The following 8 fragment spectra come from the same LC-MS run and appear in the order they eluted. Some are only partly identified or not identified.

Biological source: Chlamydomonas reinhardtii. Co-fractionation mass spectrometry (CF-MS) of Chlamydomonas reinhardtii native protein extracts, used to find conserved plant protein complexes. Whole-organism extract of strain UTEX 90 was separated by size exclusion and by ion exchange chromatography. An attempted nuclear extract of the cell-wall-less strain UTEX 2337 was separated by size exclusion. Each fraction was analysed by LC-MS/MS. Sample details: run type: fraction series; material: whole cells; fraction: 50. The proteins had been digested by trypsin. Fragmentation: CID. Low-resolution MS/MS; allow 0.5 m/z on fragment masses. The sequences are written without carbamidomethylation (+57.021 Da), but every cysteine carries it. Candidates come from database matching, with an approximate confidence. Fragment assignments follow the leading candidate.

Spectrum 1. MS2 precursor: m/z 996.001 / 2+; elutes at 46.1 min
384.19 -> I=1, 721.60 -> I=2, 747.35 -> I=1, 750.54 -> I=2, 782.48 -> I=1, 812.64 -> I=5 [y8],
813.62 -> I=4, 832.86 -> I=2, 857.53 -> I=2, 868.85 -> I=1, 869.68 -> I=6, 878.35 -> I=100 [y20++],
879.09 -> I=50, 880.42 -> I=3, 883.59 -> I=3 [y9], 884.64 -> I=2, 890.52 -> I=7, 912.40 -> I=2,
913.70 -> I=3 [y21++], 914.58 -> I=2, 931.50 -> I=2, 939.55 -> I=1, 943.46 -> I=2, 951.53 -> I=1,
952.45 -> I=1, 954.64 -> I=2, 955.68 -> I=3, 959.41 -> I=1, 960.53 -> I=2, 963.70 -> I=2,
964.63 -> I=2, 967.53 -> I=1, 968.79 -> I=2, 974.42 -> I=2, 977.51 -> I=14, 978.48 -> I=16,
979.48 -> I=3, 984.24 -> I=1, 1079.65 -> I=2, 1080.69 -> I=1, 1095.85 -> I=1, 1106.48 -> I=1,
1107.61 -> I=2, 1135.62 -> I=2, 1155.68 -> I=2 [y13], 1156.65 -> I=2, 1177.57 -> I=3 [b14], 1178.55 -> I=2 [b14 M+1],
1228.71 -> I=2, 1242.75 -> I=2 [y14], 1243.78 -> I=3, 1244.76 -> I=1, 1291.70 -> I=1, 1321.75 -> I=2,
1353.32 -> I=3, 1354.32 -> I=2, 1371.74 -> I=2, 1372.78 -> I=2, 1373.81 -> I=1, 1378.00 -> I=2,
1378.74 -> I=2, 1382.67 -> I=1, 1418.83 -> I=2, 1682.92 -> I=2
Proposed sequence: YAPGGGDESGGSAAPLLLASAK as its M+2 isotope
P(correct): 90%
Mods: none | Chemical formula: C86H137N23O31 | Theoretical neutral mass: 1987.9851 Da | Taxon: Chlamydomonas reinhardtii

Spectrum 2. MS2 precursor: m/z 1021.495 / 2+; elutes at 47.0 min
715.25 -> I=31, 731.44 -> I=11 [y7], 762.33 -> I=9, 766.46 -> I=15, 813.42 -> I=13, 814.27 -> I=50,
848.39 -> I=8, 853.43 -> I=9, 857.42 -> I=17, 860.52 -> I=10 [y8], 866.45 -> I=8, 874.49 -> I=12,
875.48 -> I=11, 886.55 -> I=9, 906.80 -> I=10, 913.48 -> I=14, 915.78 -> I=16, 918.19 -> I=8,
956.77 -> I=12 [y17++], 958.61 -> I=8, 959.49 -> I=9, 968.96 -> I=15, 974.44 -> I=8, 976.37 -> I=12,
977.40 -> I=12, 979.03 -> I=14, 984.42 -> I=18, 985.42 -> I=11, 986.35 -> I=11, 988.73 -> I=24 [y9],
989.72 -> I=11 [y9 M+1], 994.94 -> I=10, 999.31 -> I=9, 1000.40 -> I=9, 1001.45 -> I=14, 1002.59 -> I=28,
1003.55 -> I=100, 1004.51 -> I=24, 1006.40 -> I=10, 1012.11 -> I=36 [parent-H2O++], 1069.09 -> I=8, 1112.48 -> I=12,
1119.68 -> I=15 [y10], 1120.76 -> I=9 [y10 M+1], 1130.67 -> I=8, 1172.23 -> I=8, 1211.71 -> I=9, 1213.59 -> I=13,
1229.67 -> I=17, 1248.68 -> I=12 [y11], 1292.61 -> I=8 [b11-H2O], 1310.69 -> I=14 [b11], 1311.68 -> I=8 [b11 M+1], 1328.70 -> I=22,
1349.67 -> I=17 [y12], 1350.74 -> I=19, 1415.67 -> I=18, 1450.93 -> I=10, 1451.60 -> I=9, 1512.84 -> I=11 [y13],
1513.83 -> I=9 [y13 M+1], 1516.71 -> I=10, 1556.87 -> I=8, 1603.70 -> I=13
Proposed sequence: EGNDLYTEMKESGVIVEK as its M+1 isotope
P(correct): 99%
Mods: none | Chemical formula: C87H141N21O33S | Theoretical neutral mass: 2039.9721 Da

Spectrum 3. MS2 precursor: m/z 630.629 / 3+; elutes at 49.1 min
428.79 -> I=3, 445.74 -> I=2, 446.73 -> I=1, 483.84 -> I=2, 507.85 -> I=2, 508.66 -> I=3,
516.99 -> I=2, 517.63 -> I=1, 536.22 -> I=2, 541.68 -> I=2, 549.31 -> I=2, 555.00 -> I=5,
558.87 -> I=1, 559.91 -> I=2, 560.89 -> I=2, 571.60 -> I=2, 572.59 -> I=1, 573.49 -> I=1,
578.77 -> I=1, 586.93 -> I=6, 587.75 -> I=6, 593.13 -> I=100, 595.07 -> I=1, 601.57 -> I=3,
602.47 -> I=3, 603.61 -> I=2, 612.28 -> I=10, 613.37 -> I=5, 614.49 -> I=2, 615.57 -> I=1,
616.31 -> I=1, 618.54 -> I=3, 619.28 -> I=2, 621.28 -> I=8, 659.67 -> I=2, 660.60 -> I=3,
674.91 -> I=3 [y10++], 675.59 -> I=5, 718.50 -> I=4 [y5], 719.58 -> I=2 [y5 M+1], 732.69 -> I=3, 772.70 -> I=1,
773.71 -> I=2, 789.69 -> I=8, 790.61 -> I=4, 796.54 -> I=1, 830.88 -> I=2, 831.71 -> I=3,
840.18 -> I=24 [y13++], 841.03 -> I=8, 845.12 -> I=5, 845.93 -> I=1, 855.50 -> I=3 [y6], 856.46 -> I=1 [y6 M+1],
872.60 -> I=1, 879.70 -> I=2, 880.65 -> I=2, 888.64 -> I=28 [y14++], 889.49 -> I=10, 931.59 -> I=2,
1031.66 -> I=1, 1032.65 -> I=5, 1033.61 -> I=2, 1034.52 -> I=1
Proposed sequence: IPTNDFMSQHFNFYK as its M+1 isotope
P(correct): 90%
Lower-ranked matches: IPTNDFMSQHFN(+0.98)FYK (confidence 5%)
Deamidation and a 13C precursor both add about 1 Da.
Mods: none | Chemical formula: C88H121N21O24S | Theoretical neutral mass: 1887.8614 Da | Taxon: Chlamydomonas reinhardtii

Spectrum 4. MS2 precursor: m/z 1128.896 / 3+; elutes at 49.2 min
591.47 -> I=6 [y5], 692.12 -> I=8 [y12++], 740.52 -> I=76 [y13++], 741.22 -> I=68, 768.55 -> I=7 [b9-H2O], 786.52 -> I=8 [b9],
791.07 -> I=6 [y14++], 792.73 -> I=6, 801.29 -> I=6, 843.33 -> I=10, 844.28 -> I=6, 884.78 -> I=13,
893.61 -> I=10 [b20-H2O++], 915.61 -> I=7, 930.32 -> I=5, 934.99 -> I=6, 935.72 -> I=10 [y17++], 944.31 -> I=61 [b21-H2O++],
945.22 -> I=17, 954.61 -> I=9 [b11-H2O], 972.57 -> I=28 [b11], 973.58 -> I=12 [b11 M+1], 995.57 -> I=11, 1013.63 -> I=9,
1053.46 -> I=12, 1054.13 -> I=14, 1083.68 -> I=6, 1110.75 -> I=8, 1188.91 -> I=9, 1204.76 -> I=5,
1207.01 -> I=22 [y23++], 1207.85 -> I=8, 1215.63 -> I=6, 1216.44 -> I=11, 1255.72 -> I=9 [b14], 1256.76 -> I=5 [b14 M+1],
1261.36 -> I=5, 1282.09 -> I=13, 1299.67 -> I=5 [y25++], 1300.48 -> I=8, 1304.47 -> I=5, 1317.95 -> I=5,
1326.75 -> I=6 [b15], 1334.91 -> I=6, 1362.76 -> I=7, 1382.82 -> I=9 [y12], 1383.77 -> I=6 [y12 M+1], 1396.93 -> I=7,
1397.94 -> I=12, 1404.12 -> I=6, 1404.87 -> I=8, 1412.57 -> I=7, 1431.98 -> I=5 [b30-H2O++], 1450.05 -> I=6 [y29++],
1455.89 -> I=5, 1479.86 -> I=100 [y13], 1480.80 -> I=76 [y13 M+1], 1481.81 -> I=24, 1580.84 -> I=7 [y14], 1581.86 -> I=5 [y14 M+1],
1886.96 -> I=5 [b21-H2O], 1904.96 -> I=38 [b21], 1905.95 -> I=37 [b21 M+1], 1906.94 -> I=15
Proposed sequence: TPTSVSAAAGEPSVASTSTTTPPPDLQQLSIDEK as its M+1 isotope
P(correct): 90%
Mods: none | Chemical formula: C143H235N37O57 | Theoretical neutral mass: 3382.6628 Da | Taxon: Chlamydomonas reinhardtii

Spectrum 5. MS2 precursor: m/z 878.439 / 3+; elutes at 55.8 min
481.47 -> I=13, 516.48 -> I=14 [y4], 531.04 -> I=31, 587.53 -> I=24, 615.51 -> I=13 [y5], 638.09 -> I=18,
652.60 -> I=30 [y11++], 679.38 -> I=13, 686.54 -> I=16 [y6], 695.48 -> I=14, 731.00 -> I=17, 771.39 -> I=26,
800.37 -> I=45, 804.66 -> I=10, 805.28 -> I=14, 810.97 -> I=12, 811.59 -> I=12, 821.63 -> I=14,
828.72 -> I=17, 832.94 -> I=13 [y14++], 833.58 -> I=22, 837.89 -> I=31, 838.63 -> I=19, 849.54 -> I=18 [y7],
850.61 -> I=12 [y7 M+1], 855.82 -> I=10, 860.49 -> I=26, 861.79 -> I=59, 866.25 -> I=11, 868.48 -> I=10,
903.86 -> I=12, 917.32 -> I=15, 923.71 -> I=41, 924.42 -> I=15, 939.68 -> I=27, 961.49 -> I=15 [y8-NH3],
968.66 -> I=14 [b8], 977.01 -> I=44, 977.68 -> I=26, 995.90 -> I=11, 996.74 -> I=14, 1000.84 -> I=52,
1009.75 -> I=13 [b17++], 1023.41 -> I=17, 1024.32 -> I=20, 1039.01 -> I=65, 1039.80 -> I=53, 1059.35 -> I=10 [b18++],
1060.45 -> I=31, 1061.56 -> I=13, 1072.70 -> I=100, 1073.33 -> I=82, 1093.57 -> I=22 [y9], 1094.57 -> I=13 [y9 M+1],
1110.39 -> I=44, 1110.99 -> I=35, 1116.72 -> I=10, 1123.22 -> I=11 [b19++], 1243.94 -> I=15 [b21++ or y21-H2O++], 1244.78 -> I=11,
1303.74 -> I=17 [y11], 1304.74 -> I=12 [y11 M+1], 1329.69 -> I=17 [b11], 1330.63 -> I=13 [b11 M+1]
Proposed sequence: KMGYEVLFM(+15.99)VDPIDEYAVQQLK as its M+1 isotope
P(correct): 85%
Mods: oxidation on M9 | Chemical formula: C120H186N26O36S2 | Theoretical neutral mass: 2631.2964 Da | Taxon: Chlamydomonas reinhardtii

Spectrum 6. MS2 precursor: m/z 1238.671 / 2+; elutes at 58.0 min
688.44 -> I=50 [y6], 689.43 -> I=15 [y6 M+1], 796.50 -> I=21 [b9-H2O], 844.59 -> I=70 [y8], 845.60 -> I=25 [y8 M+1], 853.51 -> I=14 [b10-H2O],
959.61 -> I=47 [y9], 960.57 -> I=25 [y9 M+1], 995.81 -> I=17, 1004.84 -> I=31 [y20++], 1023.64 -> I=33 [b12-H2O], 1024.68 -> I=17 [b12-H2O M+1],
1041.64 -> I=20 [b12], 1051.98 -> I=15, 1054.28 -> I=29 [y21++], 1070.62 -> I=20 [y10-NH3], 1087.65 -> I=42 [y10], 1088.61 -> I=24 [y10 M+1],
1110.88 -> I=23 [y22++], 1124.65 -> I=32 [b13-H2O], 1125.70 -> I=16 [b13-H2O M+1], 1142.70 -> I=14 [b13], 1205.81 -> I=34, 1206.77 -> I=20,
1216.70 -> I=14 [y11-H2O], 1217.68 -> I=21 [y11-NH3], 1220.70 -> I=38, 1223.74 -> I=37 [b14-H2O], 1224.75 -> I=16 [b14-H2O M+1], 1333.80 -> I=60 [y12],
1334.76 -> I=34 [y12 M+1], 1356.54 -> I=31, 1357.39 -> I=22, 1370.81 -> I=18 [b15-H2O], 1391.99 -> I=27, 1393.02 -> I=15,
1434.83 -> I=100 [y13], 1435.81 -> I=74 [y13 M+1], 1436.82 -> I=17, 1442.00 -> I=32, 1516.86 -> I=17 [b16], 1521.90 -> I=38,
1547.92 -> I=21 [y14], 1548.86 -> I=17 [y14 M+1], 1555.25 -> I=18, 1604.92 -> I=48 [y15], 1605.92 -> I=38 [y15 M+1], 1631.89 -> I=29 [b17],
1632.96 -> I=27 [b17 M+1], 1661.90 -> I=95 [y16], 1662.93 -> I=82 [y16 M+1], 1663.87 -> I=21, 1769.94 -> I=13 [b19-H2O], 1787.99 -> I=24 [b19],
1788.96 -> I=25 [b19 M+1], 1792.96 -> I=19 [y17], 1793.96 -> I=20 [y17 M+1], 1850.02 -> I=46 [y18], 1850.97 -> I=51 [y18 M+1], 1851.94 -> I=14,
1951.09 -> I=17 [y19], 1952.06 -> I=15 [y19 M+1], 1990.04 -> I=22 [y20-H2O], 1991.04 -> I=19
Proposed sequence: VGVLVGTGMGGLTVFQDGVSNLVQK as its M+1 isotope
P(correct): 99%
Mods: none | Chemical formula: C109H183N29O34S | Theoretical neutral mass: 2474.3203 Da | Taxon: Chlamydomonas reinhardtii

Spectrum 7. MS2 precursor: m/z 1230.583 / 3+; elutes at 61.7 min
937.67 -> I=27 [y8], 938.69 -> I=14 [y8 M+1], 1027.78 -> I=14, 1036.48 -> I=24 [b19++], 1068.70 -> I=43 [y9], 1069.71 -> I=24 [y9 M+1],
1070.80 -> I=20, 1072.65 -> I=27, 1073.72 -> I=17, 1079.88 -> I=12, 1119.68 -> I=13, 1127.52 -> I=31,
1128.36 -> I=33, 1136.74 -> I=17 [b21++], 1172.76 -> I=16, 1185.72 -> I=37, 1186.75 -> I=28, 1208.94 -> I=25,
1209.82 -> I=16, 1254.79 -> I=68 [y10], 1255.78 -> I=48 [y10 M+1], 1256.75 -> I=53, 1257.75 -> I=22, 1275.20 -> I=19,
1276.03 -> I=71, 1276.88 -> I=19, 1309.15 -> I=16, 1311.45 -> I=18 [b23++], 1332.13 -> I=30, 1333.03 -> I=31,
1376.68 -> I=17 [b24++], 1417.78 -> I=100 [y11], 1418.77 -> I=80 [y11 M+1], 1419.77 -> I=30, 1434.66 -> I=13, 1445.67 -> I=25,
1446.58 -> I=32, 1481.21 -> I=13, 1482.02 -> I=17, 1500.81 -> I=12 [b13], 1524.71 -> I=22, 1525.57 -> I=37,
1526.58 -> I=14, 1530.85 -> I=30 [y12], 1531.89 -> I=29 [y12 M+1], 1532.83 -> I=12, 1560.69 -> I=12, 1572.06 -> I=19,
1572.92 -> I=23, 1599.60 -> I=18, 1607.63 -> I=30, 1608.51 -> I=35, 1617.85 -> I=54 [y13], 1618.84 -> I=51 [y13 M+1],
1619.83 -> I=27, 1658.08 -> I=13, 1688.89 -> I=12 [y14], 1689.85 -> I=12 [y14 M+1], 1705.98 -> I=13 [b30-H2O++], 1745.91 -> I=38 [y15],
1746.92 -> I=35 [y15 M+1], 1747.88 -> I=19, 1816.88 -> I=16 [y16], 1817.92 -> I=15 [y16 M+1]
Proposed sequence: SSPYHCN(+0.98)LLLAGWDEQAGASLYWMDYLATLNK as its M+1 isotope
P(correct): 35%
Lower-ranked matches: SSPYHCNLLLAGWDEQ(+0.98)AGASLYWMDYLATLNK as its M+1 isotope (confidence 35%); SSPYHCNLLLAGWDEQAGASLYWMDYLATLNK as its M+2 isotope (confidence 15%)
Deamidation and a 13C precursor both add about 1 Da.
Taxon: Chlamydomonas reinhardtii

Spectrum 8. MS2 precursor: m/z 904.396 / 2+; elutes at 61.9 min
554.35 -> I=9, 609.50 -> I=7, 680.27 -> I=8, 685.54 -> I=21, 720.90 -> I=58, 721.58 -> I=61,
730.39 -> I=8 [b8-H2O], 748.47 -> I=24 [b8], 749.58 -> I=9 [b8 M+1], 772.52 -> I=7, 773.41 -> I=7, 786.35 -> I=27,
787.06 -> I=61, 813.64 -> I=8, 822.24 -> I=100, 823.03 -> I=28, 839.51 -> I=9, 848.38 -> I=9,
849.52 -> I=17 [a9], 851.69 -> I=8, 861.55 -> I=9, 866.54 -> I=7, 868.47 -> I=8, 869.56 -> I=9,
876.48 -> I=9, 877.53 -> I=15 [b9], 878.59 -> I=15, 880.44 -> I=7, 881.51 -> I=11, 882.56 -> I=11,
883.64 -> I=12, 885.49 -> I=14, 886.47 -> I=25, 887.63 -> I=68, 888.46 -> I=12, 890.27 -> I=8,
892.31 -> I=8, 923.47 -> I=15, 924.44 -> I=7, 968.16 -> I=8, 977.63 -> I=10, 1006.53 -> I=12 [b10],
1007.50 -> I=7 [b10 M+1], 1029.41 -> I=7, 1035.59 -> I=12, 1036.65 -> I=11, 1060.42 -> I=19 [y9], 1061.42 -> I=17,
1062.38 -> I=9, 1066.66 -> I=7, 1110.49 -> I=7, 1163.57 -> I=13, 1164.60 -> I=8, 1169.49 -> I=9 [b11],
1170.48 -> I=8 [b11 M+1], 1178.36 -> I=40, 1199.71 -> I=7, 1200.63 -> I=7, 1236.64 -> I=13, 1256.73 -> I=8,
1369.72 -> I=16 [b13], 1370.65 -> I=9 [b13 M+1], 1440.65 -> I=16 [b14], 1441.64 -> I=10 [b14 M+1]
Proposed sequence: QGSYAAAVEEYAEAMAF
P(correct): 80%